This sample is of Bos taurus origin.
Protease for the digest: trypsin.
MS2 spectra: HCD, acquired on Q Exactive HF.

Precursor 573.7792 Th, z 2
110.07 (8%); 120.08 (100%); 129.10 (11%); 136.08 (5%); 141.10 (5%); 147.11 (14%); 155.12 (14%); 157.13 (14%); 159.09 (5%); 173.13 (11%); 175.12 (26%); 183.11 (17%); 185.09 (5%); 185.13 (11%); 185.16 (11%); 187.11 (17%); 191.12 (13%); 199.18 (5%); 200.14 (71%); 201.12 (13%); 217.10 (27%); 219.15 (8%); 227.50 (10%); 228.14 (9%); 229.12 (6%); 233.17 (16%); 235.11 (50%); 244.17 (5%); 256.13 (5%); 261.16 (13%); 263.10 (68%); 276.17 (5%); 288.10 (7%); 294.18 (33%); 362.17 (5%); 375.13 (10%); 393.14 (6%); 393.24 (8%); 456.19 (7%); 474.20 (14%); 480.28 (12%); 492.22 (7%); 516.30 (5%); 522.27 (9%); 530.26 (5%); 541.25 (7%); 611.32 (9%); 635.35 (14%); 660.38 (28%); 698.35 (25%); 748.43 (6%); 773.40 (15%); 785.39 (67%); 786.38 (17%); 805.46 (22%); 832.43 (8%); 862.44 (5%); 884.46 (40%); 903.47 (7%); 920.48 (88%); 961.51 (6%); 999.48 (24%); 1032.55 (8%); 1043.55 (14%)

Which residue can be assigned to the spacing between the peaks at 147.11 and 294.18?
Peak-to-peak difference 147.07; matches phenylalanine (F), residue mass 147.07.

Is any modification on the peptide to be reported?
The answer is no.

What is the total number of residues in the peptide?
It contains 10 residues.

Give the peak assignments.
imm. F = 120.08, y(1)-H2O = 129.10, y(1) = 147.11, a(2) = 235.11, b(2) = 263.10, y(2)-H2O = 276.17, y(2) = 294.18, b(3) = 362.17, internal-SSMS = 393.14, y(4) = 480.28, y(5) = 611.32, y(6) = 698.35, y(7) = 785.39, y(8) = 884.46, y(9) = 999.48

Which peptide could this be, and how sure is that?
FDVSSMSVFK 99%

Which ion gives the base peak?
m/z 120.08 is assigned as imm. F, that is, the immonium ion of phenylalanine.

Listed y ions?
y1, y2, y4, y5, y6, y7, y8 and y9.

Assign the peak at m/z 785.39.
mz=785.39; ion=y(7); description=the last 7 residues (SSMSVFK), charge 1+